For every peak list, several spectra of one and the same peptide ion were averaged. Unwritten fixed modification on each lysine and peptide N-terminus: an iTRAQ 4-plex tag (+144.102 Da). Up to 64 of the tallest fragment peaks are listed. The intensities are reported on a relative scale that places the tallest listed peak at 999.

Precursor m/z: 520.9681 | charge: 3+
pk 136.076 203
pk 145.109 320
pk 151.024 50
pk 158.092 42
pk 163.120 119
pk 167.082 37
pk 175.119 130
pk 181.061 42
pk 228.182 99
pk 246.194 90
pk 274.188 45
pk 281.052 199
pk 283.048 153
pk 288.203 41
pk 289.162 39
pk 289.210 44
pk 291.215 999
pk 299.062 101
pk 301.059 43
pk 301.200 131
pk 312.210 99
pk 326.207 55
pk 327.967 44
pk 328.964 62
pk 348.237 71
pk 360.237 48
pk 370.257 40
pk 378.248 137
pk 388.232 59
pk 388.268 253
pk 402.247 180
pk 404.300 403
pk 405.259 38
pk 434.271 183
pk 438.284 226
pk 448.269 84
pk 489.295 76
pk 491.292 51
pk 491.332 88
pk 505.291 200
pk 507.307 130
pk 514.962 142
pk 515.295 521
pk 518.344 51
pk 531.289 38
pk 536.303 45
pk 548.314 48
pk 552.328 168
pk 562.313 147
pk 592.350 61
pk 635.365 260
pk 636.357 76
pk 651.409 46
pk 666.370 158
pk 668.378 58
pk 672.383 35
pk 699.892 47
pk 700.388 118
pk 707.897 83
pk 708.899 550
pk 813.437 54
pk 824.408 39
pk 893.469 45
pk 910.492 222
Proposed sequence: FSKPFNNFK [99%]
Modified residues: only the fixed ones; Molecular formula: C67[13C]9H113N16[15N]3O16; Cleavages seen: 7 of 8
Annotation: 145.11 is tag ion, 274.19 is y1-NH3, 291.22 is y1, 326.21 is b3 2+, 438.28 is y2, 448.27 is b5 2+, 505.29 is b6 2+, 514.96 is precursor-H2O 3+, 515.30 is precursor-NH3 3+, 552.33 is y3, 562.31 is b7 2+, 635.37 is y8 2+, 651.41 is b3, 666.37 is y4, 813.44 is y5, 893.47 is y6-NH3, 910.49 is y6

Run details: The sample analysed here came from Plasmodium falciparum. For these spectra the fragmentation method was HCD.